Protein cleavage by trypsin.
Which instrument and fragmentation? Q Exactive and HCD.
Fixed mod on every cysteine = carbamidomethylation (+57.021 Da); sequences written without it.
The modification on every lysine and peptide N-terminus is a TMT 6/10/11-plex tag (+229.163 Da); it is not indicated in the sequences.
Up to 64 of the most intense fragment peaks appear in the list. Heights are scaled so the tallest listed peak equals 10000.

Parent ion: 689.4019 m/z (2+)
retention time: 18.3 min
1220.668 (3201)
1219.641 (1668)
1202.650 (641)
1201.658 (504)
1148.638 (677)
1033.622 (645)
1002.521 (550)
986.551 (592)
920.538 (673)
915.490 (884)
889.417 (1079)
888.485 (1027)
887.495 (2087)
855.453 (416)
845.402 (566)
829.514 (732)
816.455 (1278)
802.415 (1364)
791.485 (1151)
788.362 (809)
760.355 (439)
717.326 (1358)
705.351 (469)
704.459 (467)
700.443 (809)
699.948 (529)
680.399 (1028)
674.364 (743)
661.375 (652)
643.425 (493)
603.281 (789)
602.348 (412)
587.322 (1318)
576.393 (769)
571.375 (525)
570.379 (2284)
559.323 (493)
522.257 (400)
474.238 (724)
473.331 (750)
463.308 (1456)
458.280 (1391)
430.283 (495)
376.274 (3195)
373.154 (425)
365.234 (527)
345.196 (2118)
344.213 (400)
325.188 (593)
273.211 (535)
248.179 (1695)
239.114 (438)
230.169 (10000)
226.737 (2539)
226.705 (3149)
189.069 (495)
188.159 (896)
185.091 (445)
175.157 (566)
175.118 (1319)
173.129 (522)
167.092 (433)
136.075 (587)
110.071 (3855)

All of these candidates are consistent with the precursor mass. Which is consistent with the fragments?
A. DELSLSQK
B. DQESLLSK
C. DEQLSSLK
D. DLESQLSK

D

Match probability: 99%
Matched peaks:
376.274  y1
463.308  y2
576.393  y3
704.459  y4
791.485  y5
920.538  y6
1033.622  y7
345.196  b1
458.280  b2
587.322  b3
674.364  b4
802.415  b5
915.490  b6
1002.521  b7
344.213  y4-NH3^2
430.283  a2
559.323  a3
887.495  a6
680.399  precursor-H2O^2
230.169  cleaved tag
888.485  a6 isotope